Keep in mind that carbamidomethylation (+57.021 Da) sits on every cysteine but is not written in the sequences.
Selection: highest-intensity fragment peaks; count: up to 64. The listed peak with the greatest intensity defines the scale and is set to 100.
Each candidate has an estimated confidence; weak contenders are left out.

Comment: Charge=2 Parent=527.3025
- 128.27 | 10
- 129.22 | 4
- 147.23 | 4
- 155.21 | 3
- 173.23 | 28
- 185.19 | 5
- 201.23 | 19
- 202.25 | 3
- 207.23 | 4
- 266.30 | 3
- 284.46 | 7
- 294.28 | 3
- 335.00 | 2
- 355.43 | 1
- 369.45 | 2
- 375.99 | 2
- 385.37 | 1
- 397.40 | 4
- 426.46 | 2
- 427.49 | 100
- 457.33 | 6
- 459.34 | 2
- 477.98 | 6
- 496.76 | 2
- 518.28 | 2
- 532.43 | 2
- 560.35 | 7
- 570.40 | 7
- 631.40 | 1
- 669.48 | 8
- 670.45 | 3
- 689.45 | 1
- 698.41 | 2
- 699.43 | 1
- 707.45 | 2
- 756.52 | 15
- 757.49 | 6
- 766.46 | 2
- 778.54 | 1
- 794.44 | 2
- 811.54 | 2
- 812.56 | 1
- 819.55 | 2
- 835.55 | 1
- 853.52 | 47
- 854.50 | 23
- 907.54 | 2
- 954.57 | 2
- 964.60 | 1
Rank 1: VTPSVLYFK
Est. probability: 99%
Mods: none | Chemical formula: C52H80N10O13 | Precursor error: -0.2 ppm | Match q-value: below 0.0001 | Observed mass: 1052.590 Da
Ion assignments: y(1) 147.23, a(2) 173.23, b(2) 201.23, y(2) 294.28, y(7)^2+ 427.49, y(3) 457.33, y(8)^2+ 477.98, parent-H2O^2+ 518.28, y(4) 570.40, y(5) 669.48, y(5) 13C 670.45, y(6) 756.52, y(6) 13C 757.49, y(7) 853.52, y(7) 13C 854.50, b(8) 907.54

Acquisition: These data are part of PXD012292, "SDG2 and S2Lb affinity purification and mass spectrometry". The analysed material came from Arabidopsis thaliana. Experimental condition: material: seedlings; time: 10 days old. The protease used was trypsin. The mass spectrometer was Orbitrap Fusion. Expect fragment mass errors of up to 0.5 m/z.